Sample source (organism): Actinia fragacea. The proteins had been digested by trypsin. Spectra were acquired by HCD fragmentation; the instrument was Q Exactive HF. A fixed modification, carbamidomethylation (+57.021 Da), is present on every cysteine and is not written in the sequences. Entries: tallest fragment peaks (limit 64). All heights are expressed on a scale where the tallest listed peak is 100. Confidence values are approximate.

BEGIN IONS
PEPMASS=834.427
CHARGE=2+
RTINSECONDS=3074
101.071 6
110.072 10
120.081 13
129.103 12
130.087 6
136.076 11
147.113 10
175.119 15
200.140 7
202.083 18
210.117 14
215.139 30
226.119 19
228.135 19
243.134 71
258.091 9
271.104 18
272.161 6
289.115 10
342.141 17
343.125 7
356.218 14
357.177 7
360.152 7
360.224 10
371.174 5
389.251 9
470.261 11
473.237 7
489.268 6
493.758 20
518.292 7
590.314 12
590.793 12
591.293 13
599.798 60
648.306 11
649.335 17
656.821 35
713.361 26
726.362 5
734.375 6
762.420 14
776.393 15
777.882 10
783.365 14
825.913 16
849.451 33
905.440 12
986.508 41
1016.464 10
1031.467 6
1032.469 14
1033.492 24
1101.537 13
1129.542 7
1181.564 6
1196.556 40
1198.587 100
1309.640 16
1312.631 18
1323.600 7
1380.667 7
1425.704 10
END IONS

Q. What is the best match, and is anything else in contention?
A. LEINPDHSIMETLR
Confidence: 99%

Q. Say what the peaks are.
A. 175.119 = y1, 389.251 = y3, 518.292 = y4, 649.335 = y5, 762.420 = y6, 849.451 = y7, 986.508 = y8, 493.758 = y8++, 1101.537 = y9, 1198.587 = y10, 599.798 = y10++, 1312.631 = y11, 656.821 = y11++, 1425.704 = y12, 713.361 = y12++, 777.882 = y13++, 243.134 = b2, 356.218 = b3, 470.261 = b4, 1181.564 = y10-NH3, 590.793 = y10-H2O++, 648.306 = y11-NH3++, 215.139 = a2, 825.913 = precursor-NH3++, 200.140 = IN-CO internal, 228.135 = IN internal, 357.177 = EIN internal, 110.072 = H immonium, 591.293 = y10-H2O++ M+1

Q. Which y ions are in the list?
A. y1, y3, y4, y5, y6, y7, y8, y9, y10, y11, y12 and y13.

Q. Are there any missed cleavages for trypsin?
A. Missed sites: 0.

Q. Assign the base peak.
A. For m/z 1198.587, the assignment is y10: the last 10 residues (PDHSIMETLR), charge 1+.

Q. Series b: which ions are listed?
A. b2, b3 and b4.